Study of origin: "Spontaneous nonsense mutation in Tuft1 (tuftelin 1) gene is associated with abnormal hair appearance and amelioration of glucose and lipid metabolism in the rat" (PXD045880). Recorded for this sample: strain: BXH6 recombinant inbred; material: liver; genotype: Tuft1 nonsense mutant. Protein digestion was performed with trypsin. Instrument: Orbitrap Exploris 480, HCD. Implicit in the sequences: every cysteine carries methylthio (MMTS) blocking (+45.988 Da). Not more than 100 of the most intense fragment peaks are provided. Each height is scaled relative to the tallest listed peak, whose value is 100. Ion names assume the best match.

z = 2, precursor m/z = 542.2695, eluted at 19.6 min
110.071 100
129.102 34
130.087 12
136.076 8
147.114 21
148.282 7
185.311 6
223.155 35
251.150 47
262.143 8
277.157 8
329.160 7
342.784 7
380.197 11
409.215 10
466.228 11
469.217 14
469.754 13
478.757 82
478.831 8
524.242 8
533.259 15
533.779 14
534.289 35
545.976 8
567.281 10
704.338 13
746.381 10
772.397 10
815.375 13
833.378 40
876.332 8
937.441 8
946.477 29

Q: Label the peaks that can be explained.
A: {"y1": 147.114, "y2": 262.143, "y3": 409.215, "y4": 466.228, "y5": 567.281, "y6": 704.338, "y7": 833.378, "y8": 946.477, "b2": 251.150, "b3": 380.197, "b8": 937.441, "b8++": 469.217, "y1-H2O": 129.102, "y1-NH3": 130.087, "y7-H2O": 815.375, "b6-H2O++": 329.160, "a2": 223.155, "precursor-H2O++": 533.259, "Imm-H": 110.071}

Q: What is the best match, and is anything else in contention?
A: HLEHTGFDK 90%

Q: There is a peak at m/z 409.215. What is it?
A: Assignment for m/z 409.215: y3, i.e. the last 3 residues (FDK), charge 1+.

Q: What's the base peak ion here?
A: m/z 110.071 is due to Imm-H, that is, the immonium ion of histidine.

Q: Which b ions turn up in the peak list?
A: b2, b3 and b8.

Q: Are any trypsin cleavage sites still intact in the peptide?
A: Zero.